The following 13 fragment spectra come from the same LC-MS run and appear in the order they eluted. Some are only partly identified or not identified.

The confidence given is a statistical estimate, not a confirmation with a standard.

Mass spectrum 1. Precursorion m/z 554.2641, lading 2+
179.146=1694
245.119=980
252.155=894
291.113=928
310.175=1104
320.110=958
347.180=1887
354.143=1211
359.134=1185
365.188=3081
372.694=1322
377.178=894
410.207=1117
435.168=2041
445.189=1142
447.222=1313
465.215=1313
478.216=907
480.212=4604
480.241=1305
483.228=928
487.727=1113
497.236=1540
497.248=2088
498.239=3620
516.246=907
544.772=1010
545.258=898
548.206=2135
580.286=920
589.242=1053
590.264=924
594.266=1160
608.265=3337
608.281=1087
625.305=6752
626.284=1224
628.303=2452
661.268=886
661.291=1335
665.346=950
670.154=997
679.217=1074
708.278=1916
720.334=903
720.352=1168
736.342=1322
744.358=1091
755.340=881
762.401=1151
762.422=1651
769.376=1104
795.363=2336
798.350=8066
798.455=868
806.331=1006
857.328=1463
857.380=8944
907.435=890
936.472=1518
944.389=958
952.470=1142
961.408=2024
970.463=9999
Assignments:
y2	310.175
b3-H2O	347.180
W[Trp->Kynurenin]Y internal	354.143
b3	365.188
b4	480.212
y3-NH3	483.228
p-H2O^2	545.258
NDQW[Trp->Kynurenin] internal	548.206
b5-H2O	590.264
b5	608.281
y4	628.303
b6	798.350
y6	857.380
b7-NH3	944.389
y7-H2O	952.470
b7	961.408
y7	970.463
Candidate: HLNDQW[Trp->Kynurenin]YK 90%
Backbone bonds with an ion: 7 of 7 | From protein: Cilia- and flagella-associated protein 91 (Cfap91, Q8BRC6) | Location: 313-320 | Protein's organism: Mus musculus

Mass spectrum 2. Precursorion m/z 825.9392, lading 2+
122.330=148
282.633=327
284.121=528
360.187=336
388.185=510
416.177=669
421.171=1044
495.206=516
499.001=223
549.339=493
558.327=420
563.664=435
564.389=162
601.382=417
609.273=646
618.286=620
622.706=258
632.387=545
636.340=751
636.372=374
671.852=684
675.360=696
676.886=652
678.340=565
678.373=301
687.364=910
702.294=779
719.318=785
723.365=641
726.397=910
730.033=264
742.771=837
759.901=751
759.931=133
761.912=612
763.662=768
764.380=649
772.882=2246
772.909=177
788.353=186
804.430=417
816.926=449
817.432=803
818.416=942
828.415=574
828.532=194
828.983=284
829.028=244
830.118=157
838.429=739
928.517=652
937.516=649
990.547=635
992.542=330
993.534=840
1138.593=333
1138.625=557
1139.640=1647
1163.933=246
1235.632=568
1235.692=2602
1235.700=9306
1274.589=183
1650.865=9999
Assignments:
b3-H2O	284.121
a4	388.185
b4	416.177
PPIIQ internal	549.339
y4	558.327
y5	687.364
b7	723.365
p-H2O^2	816.926
p-NH3^2	817.432
y7	928.517
y9	1138.625
y10	1235.700
p	1650.865
Candidate: EATNPPIIQEE[Carbamidomethyl]KPK 20% / EATNPPIIQEEK[Carbamidomethyl]PK 10%

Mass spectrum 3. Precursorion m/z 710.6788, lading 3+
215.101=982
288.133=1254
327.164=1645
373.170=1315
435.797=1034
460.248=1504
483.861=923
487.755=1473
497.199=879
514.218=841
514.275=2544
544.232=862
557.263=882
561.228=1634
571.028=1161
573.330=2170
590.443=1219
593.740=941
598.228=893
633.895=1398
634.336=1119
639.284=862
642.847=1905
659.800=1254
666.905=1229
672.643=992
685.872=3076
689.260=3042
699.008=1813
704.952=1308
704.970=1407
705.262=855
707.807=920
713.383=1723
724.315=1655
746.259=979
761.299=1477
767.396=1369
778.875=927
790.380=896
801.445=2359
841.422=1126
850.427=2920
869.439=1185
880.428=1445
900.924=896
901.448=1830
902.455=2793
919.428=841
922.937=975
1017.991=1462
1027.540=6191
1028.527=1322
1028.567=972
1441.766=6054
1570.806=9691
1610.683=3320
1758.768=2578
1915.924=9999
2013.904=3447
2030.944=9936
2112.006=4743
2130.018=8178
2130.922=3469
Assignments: no ion series assigned
Candidate: no peptide assigned

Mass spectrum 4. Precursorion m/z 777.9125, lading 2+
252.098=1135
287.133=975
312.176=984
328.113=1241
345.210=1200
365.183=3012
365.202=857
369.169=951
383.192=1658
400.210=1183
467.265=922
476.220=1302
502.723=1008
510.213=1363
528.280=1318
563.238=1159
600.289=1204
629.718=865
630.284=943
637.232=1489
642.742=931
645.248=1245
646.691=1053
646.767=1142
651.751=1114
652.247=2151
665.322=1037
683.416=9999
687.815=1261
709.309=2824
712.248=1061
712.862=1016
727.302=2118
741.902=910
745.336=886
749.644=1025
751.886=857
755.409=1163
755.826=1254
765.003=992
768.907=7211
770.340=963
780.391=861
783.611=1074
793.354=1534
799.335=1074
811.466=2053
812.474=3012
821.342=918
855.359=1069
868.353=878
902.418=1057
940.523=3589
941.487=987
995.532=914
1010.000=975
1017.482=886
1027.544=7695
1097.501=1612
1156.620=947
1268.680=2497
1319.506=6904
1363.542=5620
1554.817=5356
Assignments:
b2	287.133
b3-NH3	383.192
b3	400.210
b4	528.280
y6	683.416
p-H2O^2	768.907
y7	811.466
y8	940.523
y9	1027.544
y11	1268.680
p	1554.817
Candidate: [Carbamidomethyl]-QTLQSEQPLQVAR 40%

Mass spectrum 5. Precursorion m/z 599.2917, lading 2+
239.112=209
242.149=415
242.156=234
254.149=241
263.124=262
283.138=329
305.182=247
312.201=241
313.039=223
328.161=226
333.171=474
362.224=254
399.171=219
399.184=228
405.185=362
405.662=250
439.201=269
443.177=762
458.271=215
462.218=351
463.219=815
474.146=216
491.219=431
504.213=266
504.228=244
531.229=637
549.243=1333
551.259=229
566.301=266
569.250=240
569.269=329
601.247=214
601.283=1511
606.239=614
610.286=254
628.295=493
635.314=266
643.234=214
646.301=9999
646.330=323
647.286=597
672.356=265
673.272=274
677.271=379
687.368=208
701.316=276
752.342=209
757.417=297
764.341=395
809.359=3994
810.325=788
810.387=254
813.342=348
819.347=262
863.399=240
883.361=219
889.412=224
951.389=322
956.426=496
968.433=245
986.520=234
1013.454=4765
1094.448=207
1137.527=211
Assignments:
b3	242.149
y2	333.171
y6^2	405.185
y3	462.218
y4	549.243
y5-H2O	628.295
y5	646.301
y6	809.359
y7	956.426
y8	1013.454
Candidate: AIGFYPSEE[Carbamidomethyl]K 65% / AIGFYPSE[Carbamidomethyl]EK 5%

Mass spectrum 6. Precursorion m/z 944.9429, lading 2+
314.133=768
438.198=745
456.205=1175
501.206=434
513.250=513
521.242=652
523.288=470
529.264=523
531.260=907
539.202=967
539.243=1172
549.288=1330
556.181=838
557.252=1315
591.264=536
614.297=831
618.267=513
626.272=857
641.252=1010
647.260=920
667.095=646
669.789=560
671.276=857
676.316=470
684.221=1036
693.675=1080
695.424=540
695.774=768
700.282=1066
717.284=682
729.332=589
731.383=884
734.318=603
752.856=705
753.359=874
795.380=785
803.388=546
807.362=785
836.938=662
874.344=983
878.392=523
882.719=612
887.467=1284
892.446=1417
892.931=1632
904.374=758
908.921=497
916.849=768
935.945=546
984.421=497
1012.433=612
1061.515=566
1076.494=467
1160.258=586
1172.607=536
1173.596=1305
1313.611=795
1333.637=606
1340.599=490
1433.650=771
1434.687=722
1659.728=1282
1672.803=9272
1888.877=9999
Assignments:
b3	314.133
b5-H2O	438.198
b5	456.205
y4-NH3	531.260
b6-H2O	539.243
b6	557.252
PAATC[Carbamidomethyl]I internal	614.297
b7	717.284
y13^2	752.856
y13^2 iso1	753.359
y7	887.467
y16-NH3^2	892.931
p-H2O^2	935.945
b10-H2O	984.421
y10	1172.607
y12	1433.650
y15	1672.803
p	1888.877
Candidate: SEPAATC[Carbamidomethyl]IN[Deamidated]GPEIC[Carbamidomethyl]LQK 75%

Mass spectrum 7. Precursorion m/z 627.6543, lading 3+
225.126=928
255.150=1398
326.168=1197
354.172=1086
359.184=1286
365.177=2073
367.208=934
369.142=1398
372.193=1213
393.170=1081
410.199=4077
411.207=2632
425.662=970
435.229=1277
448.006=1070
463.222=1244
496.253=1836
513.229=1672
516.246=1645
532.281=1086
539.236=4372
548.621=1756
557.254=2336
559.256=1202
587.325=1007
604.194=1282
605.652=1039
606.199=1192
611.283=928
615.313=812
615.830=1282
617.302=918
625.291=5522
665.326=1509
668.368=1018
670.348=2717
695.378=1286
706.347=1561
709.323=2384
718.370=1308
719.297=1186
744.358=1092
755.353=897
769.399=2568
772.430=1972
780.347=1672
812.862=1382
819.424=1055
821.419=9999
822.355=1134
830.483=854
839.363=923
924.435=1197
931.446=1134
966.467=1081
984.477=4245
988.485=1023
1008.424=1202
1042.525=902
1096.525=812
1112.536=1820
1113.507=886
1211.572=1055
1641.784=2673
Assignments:
PVE internal	326.168
y6-NH3^2	354.172
b3-H2O	410.199
y7^2	411.207
y4	496.253
b4-H2O	539.236
b4	557.254
y5	625.291
b5	670.348
y6-H2O	706.347
y12-H2O^2	718.370
b6	769.399
y7	821.419
y8-H2O	966.467
y8	984.477
b8-H2O	1042.525
y9	1112.536
Candidate: [Carbamidomethyl]-ELQELVQYPVEHPDK 50% / E[Carbamidomethyl]LQELVQYPVEHPDK 5%

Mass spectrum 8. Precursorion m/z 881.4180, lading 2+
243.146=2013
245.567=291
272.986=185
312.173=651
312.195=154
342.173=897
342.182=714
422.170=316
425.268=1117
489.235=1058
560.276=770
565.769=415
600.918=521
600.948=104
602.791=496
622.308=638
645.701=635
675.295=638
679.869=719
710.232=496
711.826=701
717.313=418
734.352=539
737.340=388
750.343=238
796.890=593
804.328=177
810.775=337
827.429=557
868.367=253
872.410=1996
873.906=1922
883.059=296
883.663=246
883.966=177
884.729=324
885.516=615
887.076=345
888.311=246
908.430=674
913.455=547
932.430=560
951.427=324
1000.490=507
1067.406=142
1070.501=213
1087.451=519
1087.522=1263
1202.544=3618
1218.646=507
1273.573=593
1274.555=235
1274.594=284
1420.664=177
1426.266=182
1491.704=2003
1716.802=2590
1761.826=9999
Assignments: no ion series assigned
Candidate: no reliable match

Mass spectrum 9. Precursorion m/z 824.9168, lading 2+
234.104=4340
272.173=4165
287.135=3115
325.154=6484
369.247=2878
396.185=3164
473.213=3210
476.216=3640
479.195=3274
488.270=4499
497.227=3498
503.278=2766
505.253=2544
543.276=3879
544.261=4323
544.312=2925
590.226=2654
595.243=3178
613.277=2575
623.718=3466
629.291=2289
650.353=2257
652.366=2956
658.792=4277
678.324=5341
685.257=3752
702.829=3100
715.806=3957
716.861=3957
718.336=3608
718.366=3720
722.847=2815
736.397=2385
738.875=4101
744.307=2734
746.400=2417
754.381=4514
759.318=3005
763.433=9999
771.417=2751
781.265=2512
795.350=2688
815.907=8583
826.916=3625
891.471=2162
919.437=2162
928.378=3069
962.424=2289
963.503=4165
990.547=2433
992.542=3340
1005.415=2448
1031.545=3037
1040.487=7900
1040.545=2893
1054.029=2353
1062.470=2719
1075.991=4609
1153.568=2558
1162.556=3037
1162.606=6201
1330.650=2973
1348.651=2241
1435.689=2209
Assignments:
AASG internal	287.135
y4	503.278
y5	650.353
y13^2	718.366
y6-NH3	746.400
y6	763.433
p-H2O^2	815.907
y7	891.471
y8	990.547
y10	1162.606
y12-H2O	1330.650
y12	1348.651
y13	1435.689
Candidate: AAASGEGDVQLFDLQK 80%

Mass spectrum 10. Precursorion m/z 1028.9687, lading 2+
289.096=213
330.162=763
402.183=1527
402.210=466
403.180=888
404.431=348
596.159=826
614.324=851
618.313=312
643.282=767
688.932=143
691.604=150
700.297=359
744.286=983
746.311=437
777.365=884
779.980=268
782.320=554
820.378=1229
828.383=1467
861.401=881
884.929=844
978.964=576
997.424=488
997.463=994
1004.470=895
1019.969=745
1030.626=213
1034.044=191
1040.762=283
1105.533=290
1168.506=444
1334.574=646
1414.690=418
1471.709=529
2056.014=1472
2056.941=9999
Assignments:
b2	289.096
b3	402.183
y5	618.313
b6	643.282
y15^2	828.383
y16^2	884.929
b9	1004.470
p-H2O^2	1019.969
b10	1105.533
b12-H2O	1334.574
y12	1414.690
y13	1471.709
p	2056.941
Candidate: [Carbamidomethyl]-AC[Carbamidomethyl]LPSGTFLTC[Carbamidomethyl]SSDNTIR 40%

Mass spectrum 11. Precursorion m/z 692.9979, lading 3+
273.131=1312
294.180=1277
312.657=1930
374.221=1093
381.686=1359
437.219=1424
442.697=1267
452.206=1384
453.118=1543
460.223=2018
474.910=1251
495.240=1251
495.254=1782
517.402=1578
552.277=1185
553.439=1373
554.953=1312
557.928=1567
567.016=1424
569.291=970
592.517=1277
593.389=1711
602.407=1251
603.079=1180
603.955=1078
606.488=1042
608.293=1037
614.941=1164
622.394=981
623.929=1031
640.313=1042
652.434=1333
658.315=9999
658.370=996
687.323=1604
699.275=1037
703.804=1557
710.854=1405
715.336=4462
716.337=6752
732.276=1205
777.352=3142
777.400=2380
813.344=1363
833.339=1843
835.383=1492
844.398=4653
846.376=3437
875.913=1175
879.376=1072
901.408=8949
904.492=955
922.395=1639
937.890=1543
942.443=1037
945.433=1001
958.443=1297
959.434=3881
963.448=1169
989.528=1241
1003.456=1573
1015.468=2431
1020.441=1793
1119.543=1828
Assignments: no ion series assigned
Candidate: unknown

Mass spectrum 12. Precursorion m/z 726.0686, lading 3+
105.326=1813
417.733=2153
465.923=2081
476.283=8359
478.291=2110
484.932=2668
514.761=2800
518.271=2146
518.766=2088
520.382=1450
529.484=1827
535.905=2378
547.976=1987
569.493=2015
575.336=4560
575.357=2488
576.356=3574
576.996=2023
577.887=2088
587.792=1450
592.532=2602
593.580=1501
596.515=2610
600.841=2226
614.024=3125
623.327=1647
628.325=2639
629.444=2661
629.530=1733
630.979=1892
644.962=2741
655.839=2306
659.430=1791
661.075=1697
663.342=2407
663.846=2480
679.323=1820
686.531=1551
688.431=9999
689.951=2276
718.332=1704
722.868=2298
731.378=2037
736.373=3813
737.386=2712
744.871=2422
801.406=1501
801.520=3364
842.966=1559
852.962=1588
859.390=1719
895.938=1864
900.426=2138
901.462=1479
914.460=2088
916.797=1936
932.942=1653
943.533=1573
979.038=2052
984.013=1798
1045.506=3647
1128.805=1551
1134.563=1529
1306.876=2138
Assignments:
y4	476.283
y5	575.357
b13-H2O^2	679.323
y6	688.431
b14^2	744.871
b15^2	801.406
y7	801.520
y15^2	842.966
b9-H2O	1045.506
b10	1134.563
Candidate: YGASLLH[Carbamidomethyl]TYAGPSLLVLSTR 20% / [Carbamidomethyl]-YGASLLHTYAGPSLLVLSTR 15%

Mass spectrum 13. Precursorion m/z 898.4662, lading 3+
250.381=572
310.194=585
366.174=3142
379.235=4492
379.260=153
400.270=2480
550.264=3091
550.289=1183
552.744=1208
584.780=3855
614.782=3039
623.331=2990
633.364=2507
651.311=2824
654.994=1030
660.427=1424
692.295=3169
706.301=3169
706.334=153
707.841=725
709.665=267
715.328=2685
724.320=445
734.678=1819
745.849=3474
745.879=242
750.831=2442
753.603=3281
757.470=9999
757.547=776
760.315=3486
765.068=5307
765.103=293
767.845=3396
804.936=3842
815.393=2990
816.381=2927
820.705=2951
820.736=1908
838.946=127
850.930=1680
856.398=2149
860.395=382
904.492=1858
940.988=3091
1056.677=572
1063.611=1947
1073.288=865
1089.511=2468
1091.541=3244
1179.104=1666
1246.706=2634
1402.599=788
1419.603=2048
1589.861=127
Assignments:
DIH internal	366.174
y6^2	379.235
y3	400.270
b10-H2O^2	584.780
b5	651.311
y5	660.427
b13-H2O^2	715.328
b13^2	724.320
b14-H2O^2	750.831
y6	757.470
y21^3	765.068
y15^2	804.936
b15^2	816.381
y11	1246.706
Candidate: VWDIHYPSSTSSSAISAFPFIKPR 35%

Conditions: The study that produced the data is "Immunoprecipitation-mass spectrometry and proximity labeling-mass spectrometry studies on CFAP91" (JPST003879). Species of origin: Mus musculus. Experimental condition: method: nanoLC-MS/MS, timsTOF Pro. Proteolysis: trypsin.